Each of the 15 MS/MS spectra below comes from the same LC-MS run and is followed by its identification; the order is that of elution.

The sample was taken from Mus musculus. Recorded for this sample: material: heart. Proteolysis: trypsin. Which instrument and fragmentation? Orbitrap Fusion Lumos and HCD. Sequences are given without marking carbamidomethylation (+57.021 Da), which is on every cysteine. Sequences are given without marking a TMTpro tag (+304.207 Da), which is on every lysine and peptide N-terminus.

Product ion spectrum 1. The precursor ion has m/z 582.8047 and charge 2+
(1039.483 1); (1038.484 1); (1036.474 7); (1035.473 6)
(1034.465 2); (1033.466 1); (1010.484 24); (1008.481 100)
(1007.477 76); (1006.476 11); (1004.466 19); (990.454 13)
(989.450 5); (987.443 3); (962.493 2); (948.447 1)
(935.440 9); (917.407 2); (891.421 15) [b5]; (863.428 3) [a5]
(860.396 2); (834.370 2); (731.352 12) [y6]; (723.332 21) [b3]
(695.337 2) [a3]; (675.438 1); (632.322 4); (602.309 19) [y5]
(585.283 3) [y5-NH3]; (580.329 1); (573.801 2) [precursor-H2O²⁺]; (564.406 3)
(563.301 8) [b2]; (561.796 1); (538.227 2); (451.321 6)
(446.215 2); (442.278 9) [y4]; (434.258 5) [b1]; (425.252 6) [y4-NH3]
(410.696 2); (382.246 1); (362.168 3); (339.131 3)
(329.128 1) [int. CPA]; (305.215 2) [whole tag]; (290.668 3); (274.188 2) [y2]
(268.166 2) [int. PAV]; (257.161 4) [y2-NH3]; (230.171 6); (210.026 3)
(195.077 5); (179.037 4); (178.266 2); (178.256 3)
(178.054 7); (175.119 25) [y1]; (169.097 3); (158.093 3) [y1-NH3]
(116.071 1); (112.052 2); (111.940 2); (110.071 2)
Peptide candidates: {"EECPAVR": "very strong"}
Elemental formula: C42[13C]7H82N12[15N]2O16S | Calculated mass: 1163.5929 Da | Organism: Mus musculus

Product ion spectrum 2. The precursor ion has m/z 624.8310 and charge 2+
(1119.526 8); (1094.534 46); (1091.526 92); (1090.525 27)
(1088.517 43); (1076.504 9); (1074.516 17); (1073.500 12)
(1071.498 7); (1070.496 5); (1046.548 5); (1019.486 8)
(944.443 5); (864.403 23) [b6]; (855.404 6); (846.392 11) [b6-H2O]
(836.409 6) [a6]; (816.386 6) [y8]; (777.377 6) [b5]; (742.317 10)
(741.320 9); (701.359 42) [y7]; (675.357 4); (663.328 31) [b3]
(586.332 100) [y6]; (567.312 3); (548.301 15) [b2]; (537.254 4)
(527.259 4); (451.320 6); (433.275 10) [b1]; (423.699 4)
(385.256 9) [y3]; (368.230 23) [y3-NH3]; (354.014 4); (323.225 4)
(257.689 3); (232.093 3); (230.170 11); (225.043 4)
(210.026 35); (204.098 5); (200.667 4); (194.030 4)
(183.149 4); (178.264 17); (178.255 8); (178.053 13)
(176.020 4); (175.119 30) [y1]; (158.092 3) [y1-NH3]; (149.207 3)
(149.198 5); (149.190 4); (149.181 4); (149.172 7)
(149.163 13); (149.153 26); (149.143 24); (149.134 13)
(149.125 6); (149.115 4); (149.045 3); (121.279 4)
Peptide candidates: {"QDDGGSPIR": "very strong"}
Elemental formula: C45[13C]7H86N14[15N]2O19 | Calculated mass: 1247.6431 Da

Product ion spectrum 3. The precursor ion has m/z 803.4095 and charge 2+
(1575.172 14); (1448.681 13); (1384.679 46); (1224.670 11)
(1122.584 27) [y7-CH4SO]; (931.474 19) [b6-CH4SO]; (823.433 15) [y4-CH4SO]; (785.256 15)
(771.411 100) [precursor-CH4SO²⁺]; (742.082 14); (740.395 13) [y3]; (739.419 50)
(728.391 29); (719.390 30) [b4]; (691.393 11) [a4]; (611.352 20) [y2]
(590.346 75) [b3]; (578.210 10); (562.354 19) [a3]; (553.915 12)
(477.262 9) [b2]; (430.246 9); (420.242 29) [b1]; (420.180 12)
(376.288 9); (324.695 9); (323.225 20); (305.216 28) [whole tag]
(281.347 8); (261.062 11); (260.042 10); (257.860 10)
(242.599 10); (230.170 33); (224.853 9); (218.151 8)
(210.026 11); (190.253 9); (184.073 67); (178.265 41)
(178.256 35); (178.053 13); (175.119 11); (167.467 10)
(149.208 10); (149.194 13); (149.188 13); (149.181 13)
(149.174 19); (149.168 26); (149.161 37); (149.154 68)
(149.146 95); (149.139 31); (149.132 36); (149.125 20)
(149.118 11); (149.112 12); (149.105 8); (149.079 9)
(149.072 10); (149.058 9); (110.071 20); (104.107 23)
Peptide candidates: {"DGLEM[+15.9949]EKC": "strong"}
Elemental formula: C54[13C]14H114N12[15N]4O23S2 | Calculated mass: 1604.8035 Da | Organism: Mus musculus

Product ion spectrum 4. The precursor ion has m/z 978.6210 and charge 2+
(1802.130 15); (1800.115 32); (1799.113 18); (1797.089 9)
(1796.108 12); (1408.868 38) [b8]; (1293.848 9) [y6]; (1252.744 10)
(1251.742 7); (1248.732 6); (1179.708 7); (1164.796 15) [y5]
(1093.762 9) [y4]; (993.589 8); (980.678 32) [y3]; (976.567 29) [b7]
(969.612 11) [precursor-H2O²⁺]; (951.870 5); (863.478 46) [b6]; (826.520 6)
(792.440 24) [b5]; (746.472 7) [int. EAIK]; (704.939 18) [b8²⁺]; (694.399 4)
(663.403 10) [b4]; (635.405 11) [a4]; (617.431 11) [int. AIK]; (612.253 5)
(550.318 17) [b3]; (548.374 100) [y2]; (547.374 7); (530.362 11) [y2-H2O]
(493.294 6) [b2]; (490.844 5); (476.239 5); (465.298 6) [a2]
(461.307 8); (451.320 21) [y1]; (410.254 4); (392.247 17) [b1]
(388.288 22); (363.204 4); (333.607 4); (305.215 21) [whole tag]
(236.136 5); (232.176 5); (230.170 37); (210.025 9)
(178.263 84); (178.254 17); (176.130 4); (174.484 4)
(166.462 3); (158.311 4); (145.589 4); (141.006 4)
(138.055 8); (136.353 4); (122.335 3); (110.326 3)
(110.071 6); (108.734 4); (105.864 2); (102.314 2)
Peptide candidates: {"STGIEAIKPK": "very strong"}
Elemental formula: C70[13C]21H157N15[15N]6O24 | Calculated mass: 1955.2237 Da | Organism: Mus musculus

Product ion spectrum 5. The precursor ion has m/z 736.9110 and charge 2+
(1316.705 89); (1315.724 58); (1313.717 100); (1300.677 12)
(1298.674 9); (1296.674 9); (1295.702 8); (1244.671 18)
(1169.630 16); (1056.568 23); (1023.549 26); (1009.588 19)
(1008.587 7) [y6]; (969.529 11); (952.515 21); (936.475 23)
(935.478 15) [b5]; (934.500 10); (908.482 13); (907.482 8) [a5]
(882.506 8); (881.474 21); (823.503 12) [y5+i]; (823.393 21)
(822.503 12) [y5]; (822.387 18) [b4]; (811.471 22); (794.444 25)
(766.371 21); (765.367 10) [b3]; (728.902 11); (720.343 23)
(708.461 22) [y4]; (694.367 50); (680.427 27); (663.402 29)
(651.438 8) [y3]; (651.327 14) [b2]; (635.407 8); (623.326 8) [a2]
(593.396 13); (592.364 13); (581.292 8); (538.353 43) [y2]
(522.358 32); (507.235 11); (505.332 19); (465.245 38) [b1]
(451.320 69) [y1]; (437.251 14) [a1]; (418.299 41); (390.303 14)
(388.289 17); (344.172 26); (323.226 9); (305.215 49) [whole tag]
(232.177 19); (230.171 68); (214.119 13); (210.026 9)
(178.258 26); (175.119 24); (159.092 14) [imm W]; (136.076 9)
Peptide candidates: {"CWNGISK": "very strong"}
Elemental formula: C53[13C]14H107N13[15N]4O17S | Calculated mass: 1471.8103 Da | Organism: Mus musculus
Probable second peptide in the scan: LSSAMSAAK, charge 2, m/z 737.43; its peaks: 505.33 [b2], 522.36 [y2], 592.36 [b3], 593.40 [y3], 663.40 [b4], 680.43 [y4], 794.44 [b5], 811.47 [y5], 881.47 [b6], 882.51 [y6], 952.52 [b7], 1023.55 [b8], 1056.57 [y8]

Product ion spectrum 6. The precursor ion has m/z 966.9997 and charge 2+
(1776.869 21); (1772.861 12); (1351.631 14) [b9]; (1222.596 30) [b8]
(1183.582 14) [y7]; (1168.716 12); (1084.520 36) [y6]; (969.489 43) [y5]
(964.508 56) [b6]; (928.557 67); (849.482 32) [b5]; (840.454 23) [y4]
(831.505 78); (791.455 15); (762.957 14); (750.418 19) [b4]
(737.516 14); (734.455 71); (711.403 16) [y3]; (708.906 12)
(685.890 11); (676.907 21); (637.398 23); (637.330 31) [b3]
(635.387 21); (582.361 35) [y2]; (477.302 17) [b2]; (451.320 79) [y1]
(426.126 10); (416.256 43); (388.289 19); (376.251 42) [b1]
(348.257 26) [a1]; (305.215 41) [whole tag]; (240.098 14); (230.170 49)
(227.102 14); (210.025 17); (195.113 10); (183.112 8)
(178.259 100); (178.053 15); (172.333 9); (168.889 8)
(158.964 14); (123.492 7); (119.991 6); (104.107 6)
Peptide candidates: {"ATCLVDEEEMK": "very strong"}
Elemental formula: C69[13C]14H139N15[15N]4O28S2 | Calculated mass: 1931.9829 Da | Organism: Mus musculus

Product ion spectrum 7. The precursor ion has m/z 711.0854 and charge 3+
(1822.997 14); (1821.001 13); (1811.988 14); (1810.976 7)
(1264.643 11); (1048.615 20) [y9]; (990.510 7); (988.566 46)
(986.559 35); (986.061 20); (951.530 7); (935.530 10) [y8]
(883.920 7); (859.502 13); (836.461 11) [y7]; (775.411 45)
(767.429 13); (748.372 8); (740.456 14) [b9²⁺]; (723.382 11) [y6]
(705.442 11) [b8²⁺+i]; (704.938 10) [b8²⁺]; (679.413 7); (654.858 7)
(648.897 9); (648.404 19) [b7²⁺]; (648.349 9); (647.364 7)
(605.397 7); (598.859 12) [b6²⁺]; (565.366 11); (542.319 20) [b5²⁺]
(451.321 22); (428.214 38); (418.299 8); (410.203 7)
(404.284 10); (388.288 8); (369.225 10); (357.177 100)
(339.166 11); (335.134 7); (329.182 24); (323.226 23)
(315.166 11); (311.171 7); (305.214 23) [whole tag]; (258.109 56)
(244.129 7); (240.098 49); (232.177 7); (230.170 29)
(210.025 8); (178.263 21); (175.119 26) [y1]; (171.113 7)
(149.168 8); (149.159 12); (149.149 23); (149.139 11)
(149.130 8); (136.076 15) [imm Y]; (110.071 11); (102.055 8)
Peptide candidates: {"SGKSDIVIAVTYNR": "strong"}
Elemental formula: C82[13C]14H161N21[15N]4O28 | Calculated mass: 2130.2294 Da | Organism: Mus musculus

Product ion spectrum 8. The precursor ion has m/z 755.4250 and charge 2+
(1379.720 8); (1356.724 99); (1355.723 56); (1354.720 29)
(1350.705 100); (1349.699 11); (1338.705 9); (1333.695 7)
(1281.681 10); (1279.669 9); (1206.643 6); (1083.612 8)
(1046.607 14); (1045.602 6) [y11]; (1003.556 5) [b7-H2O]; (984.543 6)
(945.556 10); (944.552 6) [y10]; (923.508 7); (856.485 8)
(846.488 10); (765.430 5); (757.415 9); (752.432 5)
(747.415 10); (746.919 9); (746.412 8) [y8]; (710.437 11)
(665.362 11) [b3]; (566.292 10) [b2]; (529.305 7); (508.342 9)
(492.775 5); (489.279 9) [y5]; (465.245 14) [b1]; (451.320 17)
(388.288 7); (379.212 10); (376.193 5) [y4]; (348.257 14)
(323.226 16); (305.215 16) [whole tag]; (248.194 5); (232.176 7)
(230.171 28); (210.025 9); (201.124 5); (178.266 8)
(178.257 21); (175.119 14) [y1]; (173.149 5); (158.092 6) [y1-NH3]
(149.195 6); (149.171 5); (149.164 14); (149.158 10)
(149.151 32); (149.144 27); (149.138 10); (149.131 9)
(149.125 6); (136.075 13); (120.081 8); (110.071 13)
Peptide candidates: {"CTVVASVLGSGR": "strong"}
Elemental formula: C57[13C]7H113N17[15N]2O20S | Calculated mass: 1508.8306 Da | Organism: Mus musculus

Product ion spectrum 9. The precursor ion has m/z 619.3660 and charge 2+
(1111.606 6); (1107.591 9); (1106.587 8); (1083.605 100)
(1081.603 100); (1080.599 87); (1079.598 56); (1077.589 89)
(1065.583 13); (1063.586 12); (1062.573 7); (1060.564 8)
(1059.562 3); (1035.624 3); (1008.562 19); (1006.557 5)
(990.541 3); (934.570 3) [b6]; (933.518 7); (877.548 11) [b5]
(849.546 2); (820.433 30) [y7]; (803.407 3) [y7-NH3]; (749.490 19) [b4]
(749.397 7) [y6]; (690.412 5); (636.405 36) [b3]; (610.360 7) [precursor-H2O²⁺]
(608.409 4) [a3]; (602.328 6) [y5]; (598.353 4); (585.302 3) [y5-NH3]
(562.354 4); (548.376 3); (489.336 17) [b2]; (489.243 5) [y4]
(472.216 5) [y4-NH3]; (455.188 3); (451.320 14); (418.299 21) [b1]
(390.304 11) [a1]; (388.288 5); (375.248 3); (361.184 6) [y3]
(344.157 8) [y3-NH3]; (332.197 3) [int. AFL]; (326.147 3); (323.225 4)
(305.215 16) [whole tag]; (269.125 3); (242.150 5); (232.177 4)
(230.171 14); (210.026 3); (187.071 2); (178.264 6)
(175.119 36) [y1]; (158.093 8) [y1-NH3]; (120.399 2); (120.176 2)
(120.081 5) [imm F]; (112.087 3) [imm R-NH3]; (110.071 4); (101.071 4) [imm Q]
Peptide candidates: {"IAFLQGER": "very strong"}
Elemental formula: C50[13C]7H93N13[15N]2O15 | Calculated mass: 1236.7151 Da

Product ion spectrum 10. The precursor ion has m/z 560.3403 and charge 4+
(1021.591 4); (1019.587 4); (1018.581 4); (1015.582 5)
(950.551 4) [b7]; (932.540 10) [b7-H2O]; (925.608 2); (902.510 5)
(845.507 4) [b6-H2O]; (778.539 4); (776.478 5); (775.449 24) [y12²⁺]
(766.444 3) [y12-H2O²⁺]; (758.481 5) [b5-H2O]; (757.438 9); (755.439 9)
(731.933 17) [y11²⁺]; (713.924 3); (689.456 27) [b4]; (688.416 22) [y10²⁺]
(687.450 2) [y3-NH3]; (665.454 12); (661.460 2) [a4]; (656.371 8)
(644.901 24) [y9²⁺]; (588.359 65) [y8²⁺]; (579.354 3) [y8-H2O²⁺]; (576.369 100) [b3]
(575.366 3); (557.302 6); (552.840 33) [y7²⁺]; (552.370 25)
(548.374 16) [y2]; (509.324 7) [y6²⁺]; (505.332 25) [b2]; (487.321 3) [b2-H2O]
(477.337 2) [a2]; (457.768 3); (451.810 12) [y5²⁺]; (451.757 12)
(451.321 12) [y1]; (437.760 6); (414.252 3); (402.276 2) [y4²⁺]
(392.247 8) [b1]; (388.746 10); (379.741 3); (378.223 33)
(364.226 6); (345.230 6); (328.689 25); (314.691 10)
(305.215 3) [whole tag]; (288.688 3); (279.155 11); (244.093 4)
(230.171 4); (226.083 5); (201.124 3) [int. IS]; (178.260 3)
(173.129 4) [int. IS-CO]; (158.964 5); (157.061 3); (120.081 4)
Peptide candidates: {"SLAISSSLASDVVRPK": "very strong"}
Elemental formula: C86[13C]14H174N22[15N]4O30 | Calculated mass: 2237.3240 Da | Organism: Mus musculus
Probable second peptide in the scan: HDVVFLITK, charge 3, m/z 560.69; its peaks: 552.37 [y2], 557.30 [b2], 656.37 [b3], 665.45 [y3], 755.44 [b4], 778.54 [y4], 902.51 [b5], 925.61 [y5]

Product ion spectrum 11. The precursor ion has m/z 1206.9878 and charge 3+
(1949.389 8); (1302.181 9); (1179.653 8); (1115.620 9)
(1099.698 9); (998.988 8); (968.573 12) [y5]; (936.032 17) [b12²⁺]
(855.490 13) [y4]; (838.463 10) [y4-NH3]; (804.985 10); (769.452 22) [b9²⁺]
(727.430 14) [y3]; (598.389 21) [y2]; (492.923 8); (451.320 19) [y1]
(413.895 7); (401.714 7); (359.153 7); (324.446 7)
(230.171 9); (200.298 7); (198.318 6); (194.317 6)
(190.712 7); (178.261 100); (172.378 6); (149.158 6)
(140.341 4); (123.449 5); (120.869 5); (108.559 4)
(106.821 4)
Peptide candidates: {"KRIEGGSSNVFSM[+15.9949]FEQTQIQEFK": "strong"}
Elemental formula: C142[13C]21H259N35[15N]6O48S | Calculated mass: 3617.9334 Da

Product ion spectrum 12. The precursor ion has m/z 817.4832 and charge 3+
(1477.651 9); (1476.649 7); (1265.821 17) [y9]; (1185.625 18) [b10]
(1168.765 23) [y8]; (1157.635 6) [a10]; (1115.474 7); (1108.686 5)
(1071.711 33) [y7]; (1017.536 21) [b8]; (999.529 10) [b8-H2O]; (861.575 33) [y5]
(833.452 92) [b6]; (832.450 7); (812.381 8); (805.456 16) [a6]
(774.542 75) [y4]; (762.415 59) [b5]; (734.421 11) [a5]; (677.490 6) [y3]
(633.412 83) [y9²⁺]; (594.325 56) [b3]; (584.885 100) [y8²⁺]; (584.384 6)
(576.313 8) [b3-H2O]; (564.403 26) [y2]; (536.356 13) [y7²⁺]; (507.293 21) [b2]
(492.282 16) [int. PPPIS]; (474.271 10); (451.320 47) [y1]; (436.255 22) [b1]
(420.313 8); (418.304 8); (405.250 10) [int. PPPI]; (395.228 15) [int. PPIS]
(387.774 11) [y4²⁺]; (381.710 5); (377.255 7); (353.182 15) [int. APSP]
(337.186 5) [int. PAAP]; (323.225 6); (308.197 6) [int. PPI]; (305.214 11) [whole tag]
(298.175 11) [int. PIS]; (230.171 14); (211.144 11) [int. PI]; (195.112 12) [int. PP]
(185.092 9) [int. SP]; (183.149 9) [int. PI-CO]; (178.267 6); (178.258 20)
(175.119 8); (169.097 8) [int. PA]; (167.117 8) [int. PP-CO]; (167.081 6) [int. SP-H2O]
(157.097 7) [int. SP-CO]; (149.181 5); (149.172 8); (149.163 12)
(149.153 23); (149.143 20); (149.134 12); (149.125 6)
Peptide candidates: {"MASPAAPSPAPPPISPIIK": "very strong"}
Elemental formula: C101[13C]14H190N22[15N]4O29S | Calculated mass: 2449.4264 Da | Organism: Mus musculus

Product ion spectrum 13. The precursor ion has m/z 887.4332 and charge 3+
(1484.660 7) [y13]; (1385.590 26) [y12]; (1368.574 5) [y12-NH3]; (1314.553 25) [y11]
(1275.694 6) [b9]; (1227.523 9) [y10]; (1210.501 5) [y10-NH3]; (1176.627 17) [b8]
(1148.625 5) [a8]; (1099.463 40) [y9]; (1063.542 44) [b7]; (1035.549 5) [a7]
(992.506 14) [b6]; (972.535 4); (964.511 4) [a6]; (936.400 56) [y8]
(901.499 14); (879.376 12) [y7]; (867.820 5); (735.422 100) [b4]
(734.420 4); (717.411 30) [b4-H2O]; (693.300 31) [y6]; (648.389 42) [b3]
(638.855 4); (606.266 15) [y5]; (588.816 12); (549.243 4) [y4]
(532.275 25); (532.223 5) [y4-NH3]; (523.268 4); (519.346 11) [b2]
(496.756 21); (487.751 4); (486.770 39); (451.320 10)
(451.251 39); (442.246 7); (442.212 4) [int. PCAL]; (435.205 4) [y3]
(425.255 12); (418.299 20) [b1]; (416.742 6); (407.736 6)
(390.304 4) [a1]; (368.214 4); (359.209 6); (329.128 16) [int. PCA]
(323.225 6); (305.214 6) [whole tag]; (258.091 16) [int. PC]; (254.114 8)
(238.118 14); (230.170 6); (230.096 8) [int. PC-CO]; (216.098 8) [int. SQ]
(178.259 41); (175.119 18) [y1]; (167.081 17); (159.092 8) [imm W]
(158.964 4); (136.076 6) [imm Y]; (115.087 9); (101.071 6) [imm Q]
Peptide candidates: {"LTESPCALVASQYGWSGNMER": "very strong"}
Elemental formula: C108[13C]7H179N29[15N]2O37S2 | Calculated mass: 2659.2695 Da | Organism: Mus musculus

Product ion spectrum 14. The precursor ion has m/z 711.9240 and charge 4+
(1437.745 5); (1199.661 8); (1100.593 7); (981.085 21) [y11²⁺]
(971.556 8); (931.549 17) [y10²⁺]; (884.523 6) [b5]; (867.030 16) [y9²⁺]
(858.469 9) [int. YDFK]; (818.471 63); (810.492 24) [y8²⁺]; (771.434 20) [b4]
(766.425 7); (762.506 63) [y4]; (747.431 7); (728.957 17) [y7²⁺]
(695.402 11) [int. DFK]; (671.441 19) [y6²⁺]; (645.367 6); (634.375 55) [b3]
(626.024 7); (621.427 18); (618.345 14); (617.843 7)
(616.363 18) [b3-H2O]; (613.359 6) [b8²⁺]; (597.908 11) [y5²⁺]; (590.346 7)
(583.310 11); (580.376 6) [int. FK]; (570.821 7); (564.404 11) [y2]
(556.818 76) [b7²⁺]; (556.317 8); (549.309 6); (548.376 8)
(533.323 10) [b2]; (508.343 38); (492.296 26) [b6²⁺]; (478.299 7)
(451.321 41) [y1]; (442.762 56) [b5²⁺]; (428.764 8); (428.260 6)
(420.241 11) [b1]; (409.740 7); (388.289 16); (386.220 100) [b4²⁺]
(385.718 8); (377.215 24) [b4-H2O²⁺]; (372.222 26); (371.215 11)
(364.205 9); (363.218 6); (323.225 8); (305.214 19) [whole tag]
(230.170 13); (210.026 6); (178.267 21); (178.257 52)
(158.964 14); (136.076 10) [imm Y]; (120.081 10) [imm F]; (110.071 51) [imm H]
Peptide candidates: {"DLTHLVEIYDFKPTLK": "very strong"}
Elemental formula: C115[13C]21H217N23[15N]6O35 | Calculated mass: 2843.6619 Da | Organism: Mus musculus

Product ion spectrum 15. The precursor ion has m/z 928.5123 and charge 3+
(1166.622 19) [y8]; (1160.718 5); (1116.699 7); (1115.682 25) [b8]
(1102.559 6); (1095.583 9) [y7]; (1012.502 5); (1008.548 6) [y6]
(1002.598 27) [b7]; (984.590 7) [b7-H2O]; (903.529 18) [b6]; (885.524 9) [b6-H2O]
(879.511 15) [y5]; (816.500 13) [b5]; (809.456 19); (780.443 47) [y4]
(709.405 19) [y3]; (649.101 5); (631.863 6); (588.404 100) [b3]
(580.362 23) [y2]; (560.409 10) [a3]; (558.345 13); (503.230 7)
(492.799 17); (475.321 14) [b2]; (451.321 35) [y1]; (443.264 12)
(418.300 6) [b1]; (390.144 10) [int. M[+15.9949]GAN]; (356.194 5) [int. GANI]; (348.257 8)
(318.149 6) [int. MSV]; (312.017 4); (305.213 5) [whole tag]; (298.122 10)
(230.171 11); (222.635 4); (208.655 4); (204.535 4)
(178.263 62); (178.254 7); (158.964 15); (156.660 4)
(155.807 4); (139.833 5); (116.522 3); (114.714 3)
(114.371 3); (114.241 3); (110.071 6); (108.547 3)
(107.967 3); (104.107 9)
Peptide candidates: {"LGIPMSVLM[+15.9949]GANIASEVAEEK": "very strong"}
Elemental formula: C109[13C]14H209N25[15N]4O38S2 | Calculated mass: 2782.5106 Da | Organism: Mus musculus